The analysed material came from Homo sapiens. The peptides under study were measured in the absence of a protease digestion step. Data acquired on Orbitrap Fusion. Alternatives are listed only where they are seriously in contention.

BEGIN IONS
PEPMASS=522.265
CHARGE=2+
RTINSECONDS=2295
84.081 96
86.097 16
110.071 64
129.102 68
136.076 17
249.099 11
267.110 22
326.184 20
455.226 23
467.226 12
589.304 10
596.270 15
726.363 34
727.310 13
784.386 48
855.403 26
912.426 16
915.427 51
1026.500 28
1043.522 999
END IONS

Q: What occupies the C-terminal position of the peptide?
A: Leucine or isoleucine (L/I)

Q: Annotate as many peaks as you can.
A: {"y4": 455.226, "y7 +SLE": 784.386, "y8 +M": 915.427, "b5": 589.304, "b6 +H": 726.363, "b7 +E": 855.403, "b8 +G": 912.426, "precursor": 1043.522, "immonium K-NH3": 84.081, "immonium L/I": 86.097, "immonium H": 110.071}

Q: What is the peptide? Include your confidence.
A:
1. KMSLEHEGL 0.99

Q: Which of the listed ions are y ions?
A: y4, y7 and y8.

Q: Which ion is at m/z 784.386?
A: That peak, m/z 784.386, is y7: the last 7 residues (SLEHEGL), charge 1+.

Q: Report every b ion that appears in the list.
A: b5, b6, b7 and b8.

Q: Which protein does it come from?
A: Zinc finger protein 460 (ZNF460, Q14592), residues 121 to 129.